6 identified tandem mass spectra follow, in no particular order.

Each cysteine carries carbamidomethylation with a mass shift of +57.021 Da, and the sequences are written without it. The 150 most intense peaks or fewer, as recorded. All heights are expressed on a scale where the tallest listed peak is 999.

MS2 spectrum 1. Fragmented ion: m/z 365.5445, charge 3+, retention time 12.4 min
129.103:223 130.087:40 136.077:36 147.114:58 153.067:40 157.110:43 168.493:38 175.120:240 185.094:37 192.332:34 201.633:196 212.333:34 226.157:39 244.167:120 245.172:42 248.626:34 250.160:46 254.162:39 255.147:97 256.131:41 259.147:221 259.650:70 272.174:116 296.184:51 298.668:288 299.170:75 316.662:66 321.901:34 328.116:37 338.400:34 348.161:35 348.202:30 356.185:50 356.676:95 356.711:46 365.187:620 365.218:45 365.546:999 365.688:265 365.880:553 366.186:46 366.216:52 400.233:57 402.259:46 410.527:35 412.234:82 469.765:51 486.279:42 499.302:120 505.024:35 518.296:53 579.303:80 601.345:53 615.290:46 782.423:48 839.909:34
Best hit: RRPADVQPR (prob. 0.99)
Modified residues: none
Formula: C45H79N19O13
From protein: Afadin isoform X1 (LOC113495058, A0A7E5VM85)
Ion assignments: 175.12 y1; 272.17 y2; 400.23 y3; 499.30 y4; 782.42 y7; 469.77 y8++; 157.11 b2++; 298.67 b5++; 348.20 b6++; 412.23 b7++; 254.16 y2-H2O; 255.15 y2-NH3; 296.18 b2-NH3; 579.30 b5-NH3; 365.55 precursor+++; 299.17 b5++ M+1; 365.88 precursor+++ M+1; 366.22 precursor+++ M+2

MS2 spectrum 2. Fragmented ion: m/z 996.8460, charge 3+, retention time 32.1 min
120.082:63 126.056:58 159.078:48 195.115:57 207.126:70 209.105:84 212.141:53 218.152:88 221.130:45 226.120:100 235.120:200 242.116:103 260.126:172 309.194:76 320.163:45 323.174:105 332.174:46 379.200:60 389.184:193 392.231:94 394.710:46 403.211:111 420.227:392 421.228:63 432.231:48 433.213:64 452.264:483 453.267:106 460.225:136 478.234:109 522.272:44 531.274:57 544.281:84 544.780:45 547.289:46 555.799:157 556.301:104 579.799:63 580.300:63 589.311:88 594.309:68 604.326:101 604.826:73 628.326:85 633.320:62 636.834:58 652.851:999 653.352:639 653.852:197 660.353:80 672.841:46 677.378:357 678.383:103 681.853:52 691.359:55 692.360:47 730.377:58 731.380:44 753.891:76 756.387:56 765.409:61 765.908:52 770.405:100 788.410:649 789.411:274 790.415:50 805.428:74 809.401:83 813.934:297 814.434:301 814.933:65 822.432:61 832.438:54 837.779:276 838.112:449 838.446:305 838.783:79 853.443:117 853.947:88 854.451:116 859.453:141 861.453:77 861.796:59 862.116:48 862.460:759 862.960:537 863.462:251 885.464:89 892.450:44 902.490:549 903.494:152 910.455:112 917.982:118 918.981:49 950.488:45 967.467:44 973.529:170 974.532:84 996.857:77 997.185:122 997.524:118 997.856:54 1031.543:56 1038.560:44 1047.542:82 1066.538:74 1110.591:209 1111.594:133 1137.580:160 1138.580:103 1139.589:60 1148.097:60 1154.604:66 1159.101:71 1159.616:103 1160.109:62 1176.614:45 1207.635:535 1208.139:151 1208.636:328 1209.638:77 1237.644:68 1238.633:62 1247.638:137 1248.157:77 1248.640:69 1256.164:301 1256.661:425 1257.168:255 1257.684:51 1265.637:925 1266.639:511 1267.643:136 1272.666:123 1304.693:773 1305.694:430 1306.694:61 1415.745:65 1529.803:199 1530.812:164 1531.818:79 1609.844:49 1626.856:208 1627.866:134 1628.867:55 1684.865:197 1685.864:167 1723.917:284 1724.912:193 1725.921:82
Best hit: SATFAPPHTGVAQPPPQPPHAPQPQPHAK (prob. 0.99)
Modified residues: none
Formula: C136H202N40O37
From protein: Ankyrin repeat domain-containing protein 17 isoform X1 (LOC113496677, A0A7E5VUF2)
Ion assignments: 218.15 y2; 452.26 y4; 677.38 y6; 805.43 y7; 902.49 y8; 973.53 y9; 1110.59 y10; 555.80 y10++; 1207.64 y11; 604.33 y11++; 1304.69 y12; 652.85 y12++; 1529.80 y14; 765.41 y14++; 1626.86 y15; 813.93 y15++; 1723.92 y16; 862.46 y16++; 1159.10 y22++; 1256.16 y24++; 1415.75 y27++; 159.08 b2; 260.13 b3; 478.23 b5; 809.40 b8; 910.46 b9; 967.47 b10; 1066.54 b11; 1137.58 b12; 1265.64 b13; 633.32 b13++; 681.85 b14++; 730.38 b15++; 1684.87 b17; 660.35 y6-NH3; 788.41 y7-NH3; 394.71 y7-NH3++; 885.46 y8-NH3; 547.29 y10-NH3++; 1609.84 y15-NH3; 917.98 y17-NH3++; 1031.54 y20-NH3++; 242.12 b3-H2O; 389.18 b4-H2O; 460.23 b5-H2O; 1247.64 b13-H2O; 672.84 b14-H2O++; 1237.64 a13; 996.86 precursor+++; 195.12 int PP; 207.13 int PH-CO; 209.11 int HA; 226.12 int QP; 235.12 int PH; 320.16 int ATF; 323.17 int QPP; 332.17 int PPH; 403.21 int APPH; 420.23 int QPPP; 531.27 int PHAPQ; 589.31 int PPHTGV; 628.33 int PQPPHA; 120.08 imm F; 421.23 int QPPP M+1; 453.27 y4 M+1; 556.30 y10++ M+1; 604.83 y11++ M+1; 653.35 y12++ M+1; 653.85 y12++ M+2; 678.38 y6 M+1; 765.91 y14++ M+1; 789.41 y7-NH3 M+1; 790.42 y7-NH3 M+2; 814.43 y15++ M+1; 814.93 y15++ M+2; 862.96 y16++ M+1; 863.46 y16++ M+2; 903.49 y8 M+1; 974.53 y9 M+1; 997.19 precursor+++ M+1; 997.52 precursor+++ M+2; 997.86 precursor+++ M+3; 1111.59 y10 M+1; 1138.58 b12 M+1; 1139.59 b12 M+2; 1208.64 y11 M+1; 1209.64 y11 M+2; 1248.64 b13-H2O M+1; 1256.66 y24++ M+1; 1257.17 y24++ M+2; 1266.64 b13 M+1; 1267.64 b13 M+2; 1305.69 y12 M+1; 1306.69 y12 M+2; 1530.81 y14 M+1; 1531.82 y14 M+2; 1627.87 y15 M+1; 1628.87 y15 M+2; 1685.86 b17 M+1; 1724.91 y16 M+1; 1725.92 y16 M+2

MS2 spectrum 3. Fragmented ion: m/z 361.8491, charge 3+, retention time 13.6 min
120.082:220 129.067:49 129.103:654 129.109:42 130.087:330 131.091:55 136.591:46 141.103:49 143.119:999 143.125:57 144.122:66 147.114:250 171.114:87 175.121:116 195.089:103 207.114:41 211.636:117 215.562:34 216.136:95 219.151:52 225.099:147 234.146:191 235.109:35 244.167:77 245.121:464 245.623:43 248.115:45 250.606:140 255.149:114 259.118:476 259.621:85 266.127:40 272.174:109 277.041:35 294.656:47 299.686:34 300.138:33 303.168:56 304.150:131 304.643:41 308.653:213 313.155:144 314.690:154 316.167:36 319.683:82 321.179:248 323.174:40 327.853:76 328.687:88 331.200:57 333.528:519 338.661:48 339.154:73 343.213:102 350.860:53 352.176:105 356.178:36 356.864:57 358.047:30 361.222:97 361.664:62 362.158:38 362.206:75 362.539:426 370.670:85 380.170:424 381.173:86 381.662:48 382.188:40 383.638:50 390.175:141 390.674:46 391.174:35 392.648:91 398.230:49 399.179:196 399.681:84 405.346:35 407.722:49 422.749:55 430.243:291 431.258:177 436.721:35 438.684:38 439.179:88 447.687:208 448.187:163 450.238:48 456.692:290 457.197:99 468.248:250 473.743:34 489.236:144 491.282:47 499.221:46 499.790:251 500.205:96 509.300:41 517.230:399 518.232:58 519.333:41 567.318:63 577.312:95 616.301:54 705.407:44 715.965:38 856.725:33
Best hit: HGANHVFSSK (prob. 0.99)
Modified residues: none
Formula: C47H70N16O14
From protein: Chromatin-remodeling complex ATPase chain Iswi isoform X1 (LOC113508326, A0A7E5X3T9)
Ion assignments: 147.11 y1; 234.15 y2; 321.18 y3; 468.25 y4; 567.32 y5; 473.74 y9++; 316.17 y9+++; 195.09 b2; 266.13 b3; 380.17 b4; 517.23 b5; 259.12 b5++; 616.30 b6; 308.65 b6++; 382.19 b7++; 129.10 y1-H2O; 130.09 y1-NH3; 216.14 y2-H2O; 303.17 y3-H2O; 304.15 y3-NH3; 450.24 y4-H2O; 436.72 y8-NH3++; 248.12 b3-H2O; 499.22 b5-H2O; 500.21 b5-NH3; 250.61 b5-NH3++; 300.14 b6-NH3++; 352.18 a4; 489.24 a5; 356.18 precursor-NH3+++; 120.08 imm F; 131.09 y1-NH3 M+1; 259.62 b5++ M+1; 381.17 b4 M+1; 518.23 b5 M+1

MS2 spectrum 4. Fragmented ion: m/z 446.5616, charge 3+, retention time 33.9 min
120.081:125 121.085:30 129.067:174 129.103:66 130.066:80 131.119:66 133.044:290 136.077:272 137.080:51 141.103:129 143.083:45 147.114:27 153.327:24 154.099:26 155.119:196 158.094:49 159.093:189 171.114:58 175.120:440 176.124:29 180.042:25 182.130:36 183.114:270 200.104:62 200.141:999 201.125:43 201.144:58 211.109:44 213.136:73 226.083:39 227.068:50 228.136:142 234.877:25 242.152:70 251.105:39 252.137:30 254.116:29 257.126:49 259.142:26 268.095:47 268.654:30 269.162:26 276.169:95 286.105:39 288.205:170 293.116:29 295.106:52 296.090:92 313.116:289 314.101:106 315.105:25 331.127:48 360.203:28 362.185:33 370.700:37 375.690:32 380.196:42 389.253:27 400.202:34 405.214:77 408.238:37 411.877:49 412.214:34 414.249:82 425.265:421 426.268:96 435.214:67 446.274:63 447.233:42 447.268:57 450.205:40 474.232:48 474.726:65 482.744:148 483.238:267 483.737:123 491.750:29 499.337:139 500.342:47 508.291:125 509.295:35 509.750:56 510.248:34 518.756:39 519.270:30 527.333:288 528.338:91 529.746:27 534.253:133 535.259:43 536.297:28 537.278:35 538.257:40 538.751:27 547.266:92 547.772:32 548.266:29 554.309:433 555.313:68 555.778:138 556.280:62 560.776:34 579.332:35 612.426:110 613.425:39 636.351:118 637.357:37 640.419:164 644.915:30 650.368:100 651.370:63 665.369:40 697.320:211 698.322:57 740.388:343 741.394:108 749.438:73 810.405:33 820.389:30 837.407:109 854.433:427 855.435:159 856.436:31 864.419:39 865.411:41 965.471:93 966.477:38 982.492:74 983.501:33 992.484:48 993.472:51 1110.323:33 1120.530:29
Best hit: NLGAQNWEHIR (prob. 0.99)
Modified residues: none
Formula: C58H88N20O17
From protein: Conserved oligomeric Golgi complex subunit 8 (LOC113498439, A0A7E5W0T4)
Ion assignments: 175.12 y1; 288.21 y2; 425.27 y3; 213.14 y3++; 554.31 y4; 740.39 y5; 370.70 y5++; 854.43 y6; 982.49 y7; 491.75 y7++; 555.78 y9++; 228.14 b2; 158.09 y1-NH3; 408.24 y3-NH3; 536.30 y4-H2O; 537.28 y4-NH3; 268.65 y4-H2O++; 362.19 y5-NH3++; 837.41 y6-NH3; 965.47 y7-NH3; 482.74 y7-H2O++; 483.24 y7-NH3++; 518.76 y8-NH3++; 547.27 y9-NH3++; 211.11 b2-NH3; 200.14 a2; 129.07 int GA; 171.11 int LG; 200.10 int AQ; 242.15 int LGA; 257.13 int GAQ; 380.20 int EHI; 159.09 imm W; 176.12 y1 M+1; 201.14 a2 M+1; 426.27 y3 M+1; 483.74 y7-NH3++ M+1; 547.77 y9-NH3++ M+1; 555.31 y4 M+1; 556.28 y9++ M+1; 741.39 y5 M+1; 855.44 y6 M+1; 856.44 y6 M+2; 966.48 y7-NH3 M+1; 983.50 y7 M+1

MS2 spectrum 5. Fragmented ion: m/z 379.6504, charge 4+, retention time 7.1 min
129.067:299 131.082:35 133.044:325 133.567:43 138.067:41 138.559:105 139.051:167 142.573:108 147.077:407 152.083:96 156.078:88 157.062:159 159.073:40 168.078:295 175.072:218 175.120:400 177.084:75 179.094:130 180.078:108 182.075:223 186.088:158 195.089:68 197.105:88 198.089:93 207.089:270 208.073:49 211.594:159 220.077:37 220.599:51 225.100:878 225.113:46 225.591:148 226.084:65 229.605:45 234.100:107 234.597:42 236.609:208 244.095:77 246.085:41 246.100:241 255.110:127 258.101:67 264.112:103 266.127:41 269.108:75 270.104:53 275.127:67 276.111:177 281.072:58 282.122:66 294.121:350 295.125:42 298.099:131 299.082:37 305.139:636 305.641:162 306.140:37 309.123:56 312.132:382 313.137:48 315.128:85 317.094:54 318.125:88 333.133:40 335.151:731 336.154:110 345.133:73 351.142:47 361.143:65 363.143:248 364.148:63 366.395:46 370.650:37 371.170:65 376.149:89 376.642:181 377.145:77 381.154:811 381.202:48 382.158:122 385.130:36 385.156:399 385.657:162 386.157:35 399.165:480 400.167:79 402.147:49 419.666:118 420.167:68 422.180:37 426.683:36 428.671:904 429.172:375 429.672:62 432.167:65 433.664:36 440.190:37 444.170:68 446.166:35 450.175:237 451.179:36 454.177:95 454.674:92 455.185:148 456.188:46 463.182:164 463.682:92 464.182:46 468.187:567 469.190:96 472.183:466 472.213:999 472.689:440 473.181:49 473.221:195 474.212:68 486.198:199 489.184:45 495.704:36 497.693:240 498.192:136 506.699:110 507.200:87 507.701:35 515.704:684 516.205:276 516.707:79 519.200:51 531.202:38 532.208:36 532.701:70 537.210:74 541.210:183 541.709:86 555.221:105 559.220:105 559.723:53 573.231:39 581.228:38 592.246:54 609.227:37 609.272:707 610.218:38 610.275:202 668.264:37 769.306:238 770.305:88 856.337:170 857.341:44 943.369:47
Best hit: HSSSSSSSCHHCR (prob. 0.99)
Modified residues: only the fixed ones
Formula: C55H86N24O23S2
From protein: Uncharacterized protein LOC113496134 (LOC113496134, A0A7E5VRY9)
Ion assignments: 175.12 y1; 335.15 y2; 168.08 y2++; 472.21 y3; 236.61 y3++; 609.27 y4; 305.14 y4++; 769.31 y5; 385.16 y5++; 856.34 y6; 428.67 y6++; 943.37 y7; 472.18 y7++; 315.13 y7+++; 515.70 y8++; 559.22 y9++; 225.10 b2; 312.13 b3; 399.17 b4; 486.20 b5; 573.23 b6; 318.13 y2-NH3; 455.19 y3-NH3; 592.25 y4-NH3; 376.64 y5-NH3++; 419.67 y6-H2O++; 463.18 y7-H2O++; 506.70 y8-H2O++; 207.09 b2-H2O; 294.12 b3-H2O; 468.19 b5-H2O; 234.60 b5-H2O++; 555.22 b6-H2O; 197.11 a2; 371.17 a4; 147.08 int SS-CO; 157.06 int SS-H2O; 175.07 int SS; 270.10 int CH-CO; 275.13 int HH; 298.10 int CH; 385.13 int SCH; 133.04 imm C(cam); 295.13 b3-H2O M+1; 305.64 y4++ M+1; 306.14 y4++ M+2; 313.14 b3 M+1; 336.15 y2 M+1; 377.15 y5-NH3++ M+1; 385.66 y5++ M+1; 386.16 y5++ M+2; 400.17 b4 M+1; 420.17 y6-H2O++ M+1; 429.17 y6++ M+1; 429.67 y6++ M+2; 456.19 y3-NH3 M+1; 463.68 y7-H2O++ M+1; 464.18 y7-H2O++ M+2; 469.19 b5-H2O M+1; 472.69 y7++ M+1; 473.22 y3 M+1; 507.20 y8-H2O++ M+1; 507.70 y8-H2O++ M+2; 516.21 y8++ M+1; 516.71 y8++ M+2; 559.72 y9++ M+1; 610.28 y4 M+1; 770.31 y5 M+1; 857.34 y6 M+1

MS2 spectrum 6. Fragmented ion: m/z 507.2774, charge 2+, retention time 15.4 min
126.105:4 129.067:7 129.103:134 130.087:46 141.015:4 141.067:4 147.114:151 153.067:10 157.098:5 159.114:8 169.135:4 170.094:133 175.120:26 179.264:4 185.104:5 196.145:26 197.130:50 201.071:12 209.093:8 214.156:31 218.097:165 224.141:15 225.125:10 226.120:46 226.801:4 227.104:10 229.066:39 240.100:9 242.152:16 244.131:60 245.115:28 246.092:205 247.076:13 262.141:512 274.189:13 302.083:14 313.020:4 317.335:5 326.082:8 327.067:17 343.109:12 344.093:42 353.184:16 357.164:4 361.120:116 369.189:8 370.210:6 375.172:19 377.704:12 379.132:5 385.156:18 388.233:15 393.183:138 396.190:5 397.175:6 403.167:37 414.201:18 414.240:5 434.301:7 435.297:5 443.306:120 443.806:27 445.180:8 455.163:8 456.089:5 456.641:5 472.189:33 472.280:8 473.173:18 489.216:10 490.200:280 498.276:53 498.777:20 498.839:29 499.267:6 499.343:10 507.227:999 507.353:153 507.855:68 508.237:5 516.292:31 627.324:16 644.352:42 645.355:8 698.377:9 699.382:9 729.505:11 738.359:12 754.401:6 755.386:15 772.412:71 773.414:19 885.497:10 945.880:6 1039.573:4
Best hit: QLQQQNVR (prob. 0.90)
Modified residues: none
Formula: C41H72N16O14
From protein: Dynactin subunit 1 (LOC113492373, A0A7E5VBP3)
Ion assignments: 175.12 y1; 274.19 y2; 388.23 y3; 516.29 y4; 644.35 y5; 772.41 y6; 885.50 y7; 242.15 b2; 370.21 b3; 499.27 y4-NH3; 627.32 y5-NH3; 755.39 y6-NH3; 224.14 b2-H2O; 225.13 b2-NH3; 353.18 b3-NH3; 214.16 a2; 645.36 y5 M+1; 773.41 y6 M+1

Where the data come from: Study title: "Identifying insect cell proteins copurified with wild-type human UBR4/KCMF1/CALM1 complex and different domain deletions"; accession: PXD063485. The sample material stems from Trichoplusia ni. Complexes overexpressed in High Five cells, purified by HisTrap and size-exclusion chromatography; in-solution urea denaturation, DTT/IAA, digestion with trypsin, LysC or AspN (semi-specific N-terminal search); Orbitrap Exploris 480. The sample: strain: High Five cells; material: purified recombinant human UBR4/KCMF1/CALM1 complex with copurified insect proteins; extract: HisTrap affinity and size-exclusion purification. Protease: trypsin. Spectra were acquired by HCD fragmentation; the instrument was Orbitrap Exploris 480.